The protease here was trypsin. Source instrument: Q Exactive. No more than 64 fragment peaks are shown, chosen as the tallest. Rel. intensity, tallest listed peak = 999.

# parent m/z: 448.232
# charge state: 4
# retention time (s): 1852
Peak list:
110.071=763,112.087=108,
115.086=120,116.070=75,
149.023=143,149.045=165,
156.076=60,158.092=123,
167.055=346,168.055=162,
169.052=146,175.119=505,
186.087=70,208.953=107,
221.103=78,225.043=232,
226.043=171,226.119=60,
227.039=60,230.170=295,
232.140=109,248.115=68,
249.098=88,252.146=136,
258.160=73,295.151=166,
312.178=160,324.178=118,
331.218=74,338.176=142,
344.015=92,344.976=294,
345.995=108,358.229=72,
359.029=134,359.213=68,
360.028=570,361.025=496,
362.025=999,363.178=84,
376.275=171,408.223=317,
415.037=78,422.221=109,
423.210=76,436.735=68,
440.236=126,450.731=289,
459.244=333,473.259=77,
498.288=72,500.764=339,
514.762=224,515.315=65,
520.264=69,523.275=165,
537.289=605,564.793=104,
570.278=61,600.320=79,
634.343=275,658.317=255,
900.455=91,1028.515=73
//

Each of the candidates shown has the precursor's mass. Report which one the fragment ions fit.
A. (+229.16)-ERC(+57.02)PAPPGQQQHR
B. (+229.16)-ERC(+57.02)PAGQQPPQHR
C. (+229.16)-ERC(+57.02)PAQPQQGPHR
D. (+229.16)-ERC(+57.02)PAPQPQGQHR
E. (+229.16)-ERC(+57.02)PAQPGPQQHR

B, i.e. (+229.16)-ERC(+57.02)PAGQQPPQHR. b and y ions matched to peaks: 8 for A, 14 for B, 7 for C, 8 for D and 8 for E.

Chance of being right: 0.99
Identified fragments:
175.119: y1
312.178: y2
440.236: y3
537.289: y4
634.343: y5
359.213: b1
515.315: b2
258.160: b2++
338.176: b3++
422.221: b5++
900.455: b6
450.731: b6++
1028.515: b7
514.762: b7++
158.092: y1-NH3
295.151: y2-NH3
423.210: y3-NH3
520.264: y4-NH3
498.288: b2-NH3
658.317: b3-NH3
570.278: b8-NH3++
331.218: a1
226.119: internal PAG
363.178: internal PQH
110.071: H immonium
112.087: R-NH3 immonium
230.170: tag ion